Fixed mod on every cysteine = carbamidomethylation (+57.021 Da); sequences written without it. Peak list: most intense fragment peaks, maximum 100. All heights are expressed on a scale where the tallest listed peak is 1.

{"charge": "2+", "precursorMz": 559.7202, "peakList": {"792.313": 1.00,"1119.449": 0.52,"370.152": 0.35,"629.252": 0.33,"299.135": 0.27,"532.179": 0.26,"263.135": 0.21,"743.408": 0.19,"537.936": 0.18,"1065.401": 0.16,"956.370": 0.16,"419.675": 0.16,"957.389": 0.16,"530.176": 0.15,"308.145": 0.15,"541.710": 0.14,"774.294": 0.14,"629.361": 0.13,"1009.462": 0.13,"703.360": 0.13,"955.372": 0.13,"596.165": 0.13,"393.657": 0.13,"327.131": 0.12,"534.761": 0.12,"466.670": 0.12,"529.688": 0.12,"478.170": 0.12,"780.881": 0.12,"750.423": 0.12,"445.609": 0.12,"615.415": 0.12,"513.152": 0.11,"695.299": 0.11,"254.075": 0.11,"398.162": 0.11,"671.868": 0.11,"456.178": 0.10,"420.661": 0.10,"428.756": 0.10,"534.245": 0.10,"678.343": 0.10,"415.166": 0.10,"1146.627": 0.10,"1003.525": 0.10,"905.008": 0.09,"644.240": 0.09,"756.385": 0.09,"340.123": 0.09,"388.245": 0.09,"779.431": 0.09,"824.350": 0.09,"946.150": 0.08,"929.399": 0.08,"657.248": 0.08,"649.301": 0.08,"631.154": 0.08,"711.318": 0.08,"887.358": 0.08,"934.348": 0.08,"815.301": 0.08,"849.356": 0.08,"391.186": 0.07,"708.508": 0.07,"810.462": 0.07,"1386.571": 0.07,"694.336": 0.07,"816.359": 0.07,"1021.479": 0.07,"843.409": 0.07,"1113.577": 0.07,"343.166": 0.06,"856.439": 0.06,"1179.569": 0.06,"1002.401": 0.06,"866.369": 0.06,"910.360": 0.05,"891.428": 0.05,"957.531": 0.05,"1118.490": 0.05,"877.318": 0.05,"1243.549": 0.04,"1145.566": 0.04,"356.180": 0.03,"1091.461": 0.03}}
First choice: no reliable match

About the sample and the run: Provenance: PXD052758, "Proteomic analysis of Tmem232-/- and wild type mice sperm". Sample origin: Mus musculus. Experimental condition: material: sperm from caudal epididymis; time: 8 weeks old; multiplexed genotypes: Tmem232 knockout and wild type. Protease for the digest: trypsin. Instrument used: timsTOF Pro. Peaks come from MaxQuant's processed lists, in which most multiply charged fragments are given as 1+.